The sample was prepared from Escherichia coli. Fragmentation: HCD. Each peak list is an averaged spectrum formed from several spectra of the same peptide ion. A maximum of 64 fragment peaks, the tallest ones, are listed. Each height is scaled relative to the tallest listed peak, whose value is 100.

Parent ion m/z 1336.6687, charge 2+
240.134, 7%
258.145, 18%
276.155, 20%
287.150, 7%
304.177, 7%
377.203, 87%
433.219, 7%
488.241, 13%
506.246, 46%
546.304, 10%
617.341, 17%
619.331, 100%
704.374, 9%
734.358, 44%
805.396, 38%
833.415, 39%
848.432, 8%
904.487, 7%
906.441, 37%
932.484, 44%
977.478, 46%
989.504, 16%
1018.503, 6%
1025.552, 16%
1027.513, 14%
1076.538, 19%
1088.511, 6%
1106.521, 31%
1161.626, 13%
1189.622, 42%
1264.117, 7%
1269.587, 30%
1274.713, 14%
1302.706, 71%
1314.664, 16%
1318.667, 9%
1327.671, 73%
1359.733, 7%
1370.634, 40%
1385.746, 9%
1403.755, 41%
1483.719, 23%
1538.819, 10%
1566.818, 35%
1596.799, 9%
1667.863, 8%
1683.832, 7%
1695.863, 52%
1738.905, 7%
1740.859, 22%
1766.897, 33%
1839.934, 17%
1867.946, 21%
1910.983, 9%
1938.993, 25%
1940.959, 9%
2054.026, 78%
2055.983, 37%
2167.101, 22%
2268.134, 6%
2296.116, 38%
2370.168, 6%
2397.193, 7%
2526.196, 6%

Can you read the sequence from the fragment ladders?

At charge 2+, a precursor m/z of 1336.6687 gives a neutral mass of 2671.323 Da.

y series from the C-terminal end, starting value H2O + H+ (19.018):
y2 276.155: +257.137 = perhaps E + K, or R + T (order unknown)
y3 377.203: +101.048 = T
y4 506.246: +129.043 = E
y5 619.331: +113.085 = L/I
y6 734.358: +115.027 = D
y7 805.396: +71.038 = A
y8 906.441: +101.045 = T
y9 977.478: +71.037 = A
y10 1106.521: +129.043 = E
y11 1269.587: +163.066 = Y
y12 1370.634: +101.047 = T
y13 1483.719: +113.085 = L/I
y14 1596.799: +113.080 = L/I
y15 1683.832: +87.033 = S
y16 1740.859: +57.027 = G
y17 1839.934: +99.075 = V
From: last y ion; to: whole peptide (MH+); difference: 832.40 = a gap (residues unknown)

b series, N-terminal end first, starting from the mass of a proton (1.007):
b2 304.177: +303.170 = perhaps F + R (order unknown)
b3 433.219: +129.042 = E
b4 546.304: +113.085 = L/I
b5 617.341: +71.037 = A
b6 704.374: +87.033 = S
b7 833.415: +129.041 = E
b8 932.484: +99.069 = V
b9 989.504: +57.020 = G
b10 1076.538: +87.034 = S
b11 1189.622: +113.084 = L/I
b12 1302.706: +113.084 = L/I
b13 1403.755: +101.049 = T
b14 1566.818: +163.063 = Y
b15 1695.863: +129.045 = E
b16 1766.897: +71.034 = A
b17 1867.946: +101.049 = T
b18 1938.993: +71.047 = A
b19 2054.026: +115.033 = D
b20 2167.101: +113.075 = L/I
b22 2397.193: +230.092 = perhaps E + T, or M + V (order unknown)
MH+ minus water minus the last b ion: 257.13 = perhaps A + W, or E + K (order unknown)

Putting the steps together: <gap 303.170>ELASEVGSLLTYEATADLET<gap 257.137>. This is not a full sequence. L = Leu or Ile.

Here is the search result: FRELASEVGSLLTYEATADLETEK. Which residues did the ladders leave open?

FR weighs 303.170, for the gap of 303.170.
EK weighs 257.138, for the gap of 257.137.
Peptide mass: 2671.323 Da (calculated).

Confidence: 0.99
Assigned peaks:
y2	276.155
y3	377.203
y4	506.246
y5	619.331
y6	734.358
y7	805.396
y8	906.441
y9	977.478
y10	1106.521
y11	1269.587
y12	1370.634
y13	1483.719
y14	1596.799
y15	1683.832
y16	1740.859
y17	1839.934
y19	2055.983
b2	304.177
b3	433.219
b4	546.304
b5	617.341
b6	704.374
b7	833.415
b8	932.484
b9	989.504
b10	1076.538
b11	1189.622
b12	1302.706
b13	1403.755
b14	1566.818
b15	1695.863
b15^2	848.432
b16	1766.897
b17	1867.946
b18	1938.993
b19	2054.026
b19^2	1027.513
b20	2167.101
b22	2397.193
y2-18	258.145
y4-18	488.241
y10-18	1088.511
b2-17	287.150
b13-18	1385.746
b19-18^2	1018.503
a8	904.487
a11	1161.626
a12	1274.713
a14	1538.819
a15	1667.863
a16	1738.905
a18	1910.983
p-18^2	1327.671